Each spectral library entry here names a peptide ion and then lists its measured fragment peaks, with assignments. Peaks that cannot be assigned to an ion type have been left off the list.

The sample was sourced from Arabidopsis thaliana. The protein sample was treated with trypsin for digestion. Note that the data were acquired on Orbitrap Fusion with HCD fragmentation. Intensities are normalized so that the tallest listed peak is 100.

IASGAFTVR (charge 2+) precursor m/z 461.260
86.096: 100 <Imm-L/I>, 120.081: 11 <Imm-F>, 145.061: 4 <int. SG>, 157.133: 37 <a2>, 175.119: 13 <y1>, 185.128: 25 <b2>, 198.087: 3 <int. ASG-H2O>, 201.122: 2 <int. TV>, 216.098: 4 <int. ASG>, 257.160: 3 <y2-NH3>
274.187: 2 <y2>, 358.207: 3 <y3-NH3>, 375.235: 7 <y3>, 395.714: 4 <y8-H2O++>, 505.273: 3 <y4-NH3>, 522.303: 18 <y4>, 593.339: 7 <y5>, 650.361: 16 <y6>, 719.383: 3 <y7-H2O>, 737.393: 82 <y7>
790.419: 8 <y8-H2O>, 808.428: 41 <y8>
How sure: very high, 99%